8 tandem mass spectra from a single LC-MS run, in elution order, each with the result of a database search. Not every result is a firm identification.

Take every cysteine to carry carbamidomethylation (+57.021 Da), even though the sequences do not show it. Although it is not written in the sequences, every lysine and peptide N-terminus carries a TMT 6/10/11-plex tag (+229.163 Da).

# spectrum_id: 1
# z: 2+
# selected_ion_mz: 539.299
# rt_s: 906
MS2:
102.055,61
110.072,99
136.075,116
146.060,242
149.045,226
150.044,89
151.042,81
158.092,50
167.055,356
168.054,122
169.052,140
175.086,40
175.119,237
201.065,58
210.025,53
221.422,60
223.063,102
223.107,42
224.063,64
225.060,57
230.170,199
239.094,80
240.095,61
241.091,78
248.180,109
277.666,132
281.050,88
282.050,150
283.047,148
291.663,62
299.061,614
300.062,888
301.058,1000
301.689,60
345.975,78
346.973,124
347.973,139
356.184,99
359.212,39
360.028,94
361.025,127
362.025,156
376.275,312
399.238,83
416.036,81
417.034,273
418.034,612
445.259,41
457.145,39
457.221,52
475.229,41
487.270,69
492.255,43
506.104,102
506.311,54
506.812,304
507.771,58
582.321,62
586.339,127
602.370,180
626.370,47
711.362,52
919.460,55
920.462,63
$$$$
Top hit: EQVPYGR
Confidence: 90%
Molecular formula: C45[13C]4H77N12[15N]O14 | Monoisotopic mass: 1076.5817 Da | Species: Oceanidesulfovibrio marinus | Order not fixed by the main ion series: P4-G6
Fragment annotation:
175.119,y1
230.170,cleaved tag
586.339,b3
136.075,immonium Y
487.270,b2
102.055,immonium E
158.092,y1-NH3
492.255,y4
475.229,y4-NH3
359.212,b1

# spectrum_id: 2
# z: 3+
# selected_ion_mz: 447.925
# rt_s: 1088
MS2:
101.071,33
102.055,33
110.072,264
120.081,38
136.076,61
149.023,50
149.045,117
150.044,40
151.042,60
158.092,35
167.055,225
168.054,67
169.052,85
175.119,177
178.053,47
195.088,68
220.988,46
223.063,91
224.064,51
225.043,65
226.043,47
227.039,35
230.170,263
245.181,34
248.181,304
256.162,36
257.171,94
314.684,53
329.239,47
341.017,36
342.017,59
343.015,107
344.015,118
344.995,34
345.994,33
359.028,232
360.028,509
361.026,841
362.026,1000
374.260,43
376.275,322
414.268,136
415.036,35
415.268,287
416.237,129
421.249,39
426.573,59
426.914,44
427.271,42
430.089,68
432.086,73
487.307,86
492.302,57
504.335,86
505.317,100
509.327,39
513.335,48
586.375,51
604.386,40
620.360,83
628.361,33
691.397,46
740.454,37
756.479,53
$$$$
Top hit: VYQAM(ox)QK
Confidence: 90%
Molecular formula: C54[13C]8H102N12[15N]2O16S | Monoisotopic mass: 1340.7528 Da | Species: Oceanidesulfovibrio marinus | Order not fixed by the main ion series: none
Fragment annotation:
376.275,y1
230.170,cleaved tag
504.335,y2
487.307,y2-NH3
620.360,b3
136.076,immonium Y
492.302,b2
329.239,b1
691.397,b4
101.071,immonium Q

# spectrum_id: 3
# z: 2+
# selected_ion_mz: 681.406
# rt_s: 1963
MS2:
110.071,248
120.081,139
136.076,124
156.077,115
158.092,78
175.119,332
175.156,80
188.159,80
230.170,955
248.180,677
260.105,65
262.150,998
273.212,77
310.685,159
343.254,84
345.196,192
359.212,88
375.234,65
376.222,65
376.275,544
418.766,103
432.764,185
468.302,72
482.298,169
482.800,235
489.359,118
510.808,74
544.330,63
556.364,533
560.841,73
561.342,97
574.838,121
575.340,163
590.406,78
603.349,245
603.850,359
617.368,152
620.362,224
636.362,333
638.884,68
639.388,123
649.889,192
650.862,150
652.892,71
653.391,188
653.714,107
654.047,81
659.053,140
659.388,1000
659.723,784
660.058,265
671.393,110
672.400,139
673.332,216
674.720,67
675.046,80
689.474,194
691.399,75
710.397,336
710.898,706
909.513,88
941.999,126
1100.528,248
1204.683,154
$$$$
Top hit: DGGVDVTLK
Confidence: 90%
Molecular formula: C54[13C]8H106N12[15N]2O19 | Monoisotopic mass: 1360.7968 Da | Species: Oceanidesulfovibrio marinus | Order not fixed by the main ion series: G2-D5
Fragment annotation:
230.170,cleaved tag
376.275,y1
673.332,b5
689.474,y4
345.196,b1
672.400,parent-H2O^2
489.359,y2
590.406,y3

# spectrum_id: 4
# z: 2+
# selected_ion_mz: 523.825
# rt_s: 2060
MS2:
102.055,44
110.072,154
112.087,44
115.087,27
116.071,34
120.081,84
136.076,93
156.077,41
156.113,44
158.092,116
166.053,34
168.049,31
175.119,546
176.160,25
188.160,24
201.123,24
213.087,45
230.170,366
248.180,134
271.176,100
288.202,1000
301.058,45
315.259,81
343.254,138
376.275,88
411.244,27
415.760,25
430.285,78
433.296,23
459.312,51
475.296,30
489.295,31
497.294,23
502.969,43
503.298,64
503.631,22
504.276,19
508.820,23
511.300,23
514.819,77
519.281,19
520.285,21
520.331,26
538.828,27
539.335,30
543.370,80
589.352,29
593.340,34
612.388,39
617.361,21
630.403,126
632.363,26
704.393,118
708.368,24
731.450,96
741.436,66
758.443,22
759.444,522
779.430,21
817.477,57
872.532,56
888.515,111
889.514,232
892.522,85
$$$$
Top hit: LSLSEIR
Confidence: 55%
Runners-up: ISISEIR (prob. 45%)
These differ only by I and L, which have the same mass.
Fragment annotation under the best match:
288.202,y2
175.119,y1
759.444,b5
230.170,cleaved tag
343.254,b1
630.403,b4
704.393,y6
158.092,y1-NH3
271.176,y2-NH3
731.450,a5
315.259,a1
543.370,b3
430.285,b2
514.819,parent-H2O^2
741.436,b5-H2O
872.532,b6
102.055,immonium E
112.087,immonium R-NH3
612.388,b4-H2O
201.123,int SL
617.361,y5
504.276,y4

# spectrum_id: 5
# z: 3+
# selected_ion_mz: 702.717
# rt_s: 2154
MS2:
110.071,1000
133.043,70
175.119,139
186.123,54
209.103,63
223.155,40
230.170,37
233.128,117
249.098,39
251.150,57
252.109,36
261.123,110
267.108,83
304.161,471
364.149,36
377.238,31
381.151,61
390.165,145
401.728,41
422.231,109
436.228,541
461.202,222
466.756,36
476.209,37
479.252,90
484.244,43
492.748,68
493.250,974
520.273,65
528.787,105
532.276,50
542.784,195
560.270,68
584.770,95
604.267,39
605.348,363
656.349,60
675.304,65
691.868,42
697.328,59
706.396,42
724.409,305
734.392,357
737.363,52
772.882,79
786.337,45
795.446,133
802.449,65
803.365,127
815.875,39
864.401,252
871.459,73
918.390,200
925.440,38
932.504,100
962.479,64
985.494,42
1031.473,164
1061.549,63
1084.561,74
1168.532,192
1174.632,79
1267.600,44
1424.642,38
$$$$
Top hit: GTSLDVCVLHAPGNAPIR
Confidence: 90%
Molecular formula: C88[13C]4H153N26[15N]O27S | Monoisotopic mass: 2105.1254 Da | Species: Oceanidesulfovibrio marinus | Order not fixed by the main ion series: G1-V6, P12-I17
Fragment annotation:
110.071,immonium H
724.409,y7
175.119,y1
795.446,y8
932.504,y9
1174.632,b9
133.043,immonium C(cam)
802.449,b6
962.479,b7
1061.549,b8
656.349,b10^2
691.868,b11^2
230.170,cleaved tag
466.756,y9^2
Likely interfering peptide: FLDEHNVPYEAVHLDQAQGDER, charge 4, m/z 703.59; its peaks: y2 304.161, y4 476.209, y5 604.267, b3 605.348, y6 675.304, b4 734.392, y7 803.365, y8 918.390, b6 985.494, y9 1031.473, b7 1084.561, y10 1168.532, y11 1267.600

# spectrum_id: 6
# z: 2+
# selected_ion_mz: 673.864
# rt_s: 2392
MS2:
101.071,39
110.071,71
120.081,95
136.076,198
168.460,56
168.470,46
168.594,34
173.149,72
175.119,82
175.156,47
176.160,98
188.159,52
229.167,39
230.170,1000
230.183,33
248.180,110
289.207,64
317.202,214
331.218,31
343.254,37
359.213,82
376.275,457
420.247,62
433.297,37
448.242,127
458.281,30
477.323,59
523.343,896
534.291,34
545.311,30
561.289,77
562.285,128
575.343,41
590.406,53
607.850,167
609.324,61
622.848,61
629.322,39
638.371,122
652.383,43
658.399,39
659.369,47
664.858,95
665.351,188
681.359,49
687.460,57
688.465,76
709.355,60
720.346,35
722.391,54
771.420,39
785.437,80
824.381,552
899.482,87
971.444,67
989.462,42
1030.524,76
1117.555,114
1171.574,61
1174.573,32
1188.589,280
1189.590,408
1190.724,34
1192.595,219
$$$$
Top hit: SMNFDFK
Confidence: 99%
Molecular formula: C56[13C]8H97N11[15N]2O16S | Monoisotopic mass: 1345.7106 Da | Species: Oceanidesulfovibrio marinus | Order not fixed by the main ion series: none
Fragment annotation:
230.170,cleaved tag
523.343,y2
824.381,b5
376.275,y1
317.202,b1
665.351,parent-NH3^2
562.285,b3
448.242,b2
638.371,y3
120.081,immonium F
664.858,parent-H2O^2
899.482,y5
785.437,y4
1030.524,y6
971.444,b6
289.207,a1
420.247,a2
709.355,b4
681.359,a4
534.291,a3

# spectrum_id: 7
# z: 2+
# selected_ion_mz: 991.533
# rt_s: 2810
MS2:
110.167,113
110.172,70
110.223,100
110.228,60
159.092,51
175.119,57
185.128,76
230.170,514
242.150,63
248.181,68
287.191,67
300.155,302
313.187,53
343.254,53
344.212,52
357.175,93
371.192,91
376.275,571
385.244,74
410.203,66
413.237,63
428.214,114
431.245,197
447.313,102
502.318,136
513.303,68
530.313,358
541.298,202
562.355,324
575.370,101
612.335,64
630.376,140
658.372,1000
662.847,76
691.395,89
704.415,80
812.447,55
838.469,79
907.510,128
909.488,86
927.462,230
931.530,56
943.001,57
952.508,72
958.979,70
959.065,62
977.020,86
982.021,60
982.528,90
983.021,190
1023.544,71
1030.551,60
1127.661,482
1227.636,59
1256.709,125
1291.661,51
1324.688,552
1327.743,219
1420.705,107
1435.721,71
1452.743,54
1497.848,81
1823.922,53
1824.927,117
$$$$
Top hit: GGSVQPGFANFEWK
Confidence: 99%
Molecular formula: C87[13C]8H138N20[15N]2O24 | Monoisotopic mass: 1981.0463 Da | Species: Oceanidesulfovibrio marinus | Order not fixed by the main ion series: none
Fragment annotation:
658.372,b5
376.275,y1
1324.688,y9
230.170,cleaved tag
530.313,b4
562.355,y2
431.245,b3
983.021,parent-NH3^2
630.376,a5
502.318,a4
1420.705,b12
982.528,parent-H2O^2
691.395,y3
838.469,y4
662.847,y9^2
952.508,y5
1023.544,y6
1435.721,y10-NH3
287.191,b1
413.237,b3-H2O
1030.551,b9
1227.636,y8
812.447,b7
1452.743,y10
344.212,b2
159.092,immonium W
1291.661,b11

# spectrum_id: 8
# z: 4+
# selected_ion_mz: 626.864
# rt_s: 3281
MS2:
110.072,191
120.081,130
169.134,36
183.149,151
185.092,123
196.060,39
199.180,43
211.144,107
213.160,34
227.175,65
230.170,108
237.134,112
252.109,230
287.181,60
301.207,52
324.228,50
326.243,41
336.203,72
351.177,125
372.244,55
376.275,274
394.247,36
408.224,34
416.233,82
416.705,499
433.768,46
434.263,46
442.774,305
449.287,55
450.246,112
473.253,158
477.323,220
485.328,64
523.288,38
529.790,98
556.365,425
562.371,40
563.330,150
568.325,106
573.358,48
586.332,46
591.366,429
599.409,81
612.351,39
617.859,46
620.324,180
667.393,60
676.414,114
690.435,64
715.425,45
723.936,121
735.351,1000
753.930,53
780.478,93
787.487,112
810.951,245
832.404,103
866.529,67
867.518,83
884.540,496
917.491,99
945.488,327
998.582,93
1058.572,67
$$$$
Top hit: ADGFDPLLLVVHNPPVNTK
Confidence: 99%
Molecular formula: C110[13C]8H188N26[15N]2O31 | Monoisotopic mass: 2503.4204 Da | Order not fixed by the main ion series: none
Fragment annotation:
735.351,b5
884.540,y6
591.366,y3
945.488,b7
442.774,y6^2
376.275,y1
810.951,b13^2
252.109,int HN
477.323,y2
110.072,immonium H
620.324,b4
473.253,b3
183.149,int PL-CO
120.081,immonium F
351.177,int VHN
723.936,y11^2
450.246,int VVHN
787.487,y5
237.134,int VH
230.170,cleaved tag
211.144,int PL
568.325,y8^2
832.404,b6
917.491,a7
780.478,y12^2
998.582,y7
867.518,y6-NH3
416.233,b2
336.203,int VVH
866.529,y6-H2O
1058.572,b8
227.175,int LL
690.435,y4
667.393,y10^2
287.181,y3-H2O^2
449.287,int LVVH
753.930,b12^2
301.207,b1
324.228,int PLL
573.358,y3-H2O
617.859,y9^2
433.768,y6-H2O^2
434.263,y6-NH3^2
715.425,y11-NH3^2
199.180,int LL-CO
326.243,int LLV
394.247,y5^2
408.224,int NPPV
213.160,int LV

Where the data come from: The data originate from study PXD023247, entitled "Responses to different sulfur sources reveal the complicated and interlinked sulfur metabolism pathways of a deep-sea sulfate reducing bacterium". This one is from Oceanidesulfovibrio marinus. Conditions of this sample: run type: fraction series; strain: CS1; material: cells. Digest: trypsin. Run on Q Exactive Plus, fragmented with HCD.